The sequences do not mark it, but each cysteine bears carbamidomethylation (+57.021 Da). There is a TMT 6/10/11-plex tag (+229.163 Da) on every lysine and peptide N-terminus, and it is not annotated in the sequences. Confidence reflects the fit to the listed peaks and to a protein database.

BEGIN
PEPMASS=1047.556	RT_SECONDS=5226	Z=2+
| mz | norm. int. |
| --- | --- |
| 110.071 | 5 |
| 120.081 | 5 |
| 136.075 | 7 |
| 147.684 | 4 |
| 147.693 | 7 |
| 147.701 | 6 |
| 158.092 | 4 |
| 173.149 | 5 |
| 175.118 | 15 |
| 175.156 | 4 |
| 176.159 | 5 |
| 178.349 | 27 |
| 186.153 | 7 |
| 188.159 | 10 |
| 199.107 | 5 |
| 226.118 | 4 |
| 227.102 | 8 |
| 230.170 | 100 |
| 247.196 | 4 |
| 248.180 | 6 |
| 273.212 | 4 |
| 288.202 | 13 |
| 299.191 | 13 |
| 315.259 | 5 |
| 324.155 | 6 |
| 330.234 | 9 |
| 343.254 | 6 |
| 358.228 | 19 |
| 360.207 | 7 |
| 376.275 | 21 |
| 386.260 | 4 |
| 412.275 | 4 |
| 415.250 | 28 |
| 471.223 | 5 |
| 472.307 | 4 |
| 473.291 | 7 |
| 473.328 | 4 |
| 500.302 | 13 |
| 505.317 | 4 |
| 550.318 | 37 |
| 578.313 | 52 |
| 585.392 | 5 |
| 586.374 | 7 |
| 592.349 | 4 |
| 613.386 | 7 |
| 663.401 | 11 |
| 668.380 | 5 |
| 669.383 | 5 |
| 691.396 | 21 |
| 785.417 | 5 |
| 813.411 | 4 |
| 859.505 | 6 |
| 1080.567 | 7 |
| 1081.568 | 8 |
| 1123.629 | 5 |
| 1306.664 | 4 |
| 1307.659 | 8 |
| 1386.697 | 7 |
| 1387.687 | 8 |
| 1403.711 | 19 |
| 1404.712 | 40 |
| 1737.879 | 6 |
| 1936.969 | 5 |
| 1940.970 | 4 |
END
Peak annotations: 120.081 -> Imm-F | 136.075 -> Imm-Y | 158.092 -> y1-NH3 | 175.118 -> y1 | 230.170 -> intact tag | 288.202 -> y2 | 324.155 -> int(PPE) | 330.234 -> a1 | 358.228 -> b1 | 415.250 -> b2 | 471.223 -> int(PPEF) | 550.318 -> a3 | 578.313 -> b3 | 663.401 -> a4 | 691.396 -> b4 | 1080.567 -> y10 | 1081.568 -> y10 isotope | 1306.664 -> y12 | 1386.697 -> y13-NH3 | 1403.711 -> y13
Top candidate: QGYLPPEFTAGLSSELR (99%)
Bond coverage: 8 of 16 | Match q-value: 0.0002 | Measured neutral mass: 2093.097 Da | Order taken from the database: P6-E7, F8-E15

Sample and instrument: The study's record names Homo sapiens and Mus musculus. The digesting enzyme was trypsin. Fragmentation by HCD; spectra measured on LTQ Orbitrap.